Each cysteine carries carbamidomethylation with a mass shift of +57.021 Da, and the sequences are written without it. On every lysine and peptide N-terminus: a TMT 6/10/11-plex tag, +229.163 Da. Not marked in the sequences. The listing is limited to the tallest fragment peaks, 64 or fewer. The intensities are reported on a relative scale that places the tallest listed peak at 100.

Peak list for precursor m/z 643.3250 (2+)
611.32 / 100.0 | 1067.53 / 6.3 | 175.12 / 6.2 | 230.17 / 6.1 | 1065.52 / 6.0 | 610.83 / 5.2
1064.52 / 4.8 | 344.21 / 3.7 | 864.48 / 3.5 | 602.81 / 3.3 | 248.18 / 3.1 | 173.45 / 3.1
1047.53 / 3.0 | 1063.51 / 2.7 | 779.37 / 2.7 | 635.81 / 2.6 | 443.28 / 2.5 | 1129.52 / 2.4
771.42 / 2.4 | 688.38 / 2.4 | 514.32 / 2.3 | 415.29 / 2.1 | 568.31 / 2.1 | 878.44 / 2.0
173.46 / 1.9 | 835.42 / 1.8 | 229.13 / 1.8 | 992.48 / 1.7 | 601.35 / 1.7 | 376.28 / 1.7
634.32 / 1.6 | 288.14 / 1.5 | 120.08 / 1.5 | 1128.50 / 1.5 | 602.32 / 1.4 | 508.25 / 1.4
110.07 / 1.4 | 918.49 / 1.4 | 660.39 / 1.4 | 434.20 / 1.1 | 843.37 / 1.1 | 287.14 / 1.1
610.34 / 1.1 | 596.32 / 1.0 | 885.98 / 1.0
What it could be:
#1 NVASSM(+15.99)FER - fairly high
Calculated monoisotopic mass: 1284.6335 Da | Matched intensity: 70% | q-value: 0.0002 | Organism: Homo sapiens | Observed mass: 1284.635 Da | Order not shown by the fragments: F7-E8
Peak labels: 120.08 = imm(F), 175.12 = y1, 230.17 = whole tag, 287.14 = y2-NH3, 344.21 = b1, 415.29 = a2, 434.20 = y3-NH3, 443.28 = b2, 514.32 = b3, 601.35 = b4, 611.32 = precursor-CH4SO++, 634.32 = precursor-H2O++, 660.39 = a5, 688.38 = b5, 771.42 = b6-CH4SO, 779.37 = y7-CH4SO, 835.42 = b6, 843.37 = y7, 878.44 = y8-CH4SO, 918.49 = b7-CH4SO, 1047.53 = b8-CH4SO

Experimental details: Origin (species): Homo sapiens. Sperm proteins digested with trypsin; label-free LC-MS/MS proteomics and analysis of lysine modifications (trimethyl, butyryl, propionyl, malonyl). Sample conditions: material: sperm from semen; clinical group: normal. Digestion protease: trypsin. The mass spectrometer used was Orbitrap Fusion, with HCD as the fragmentation method.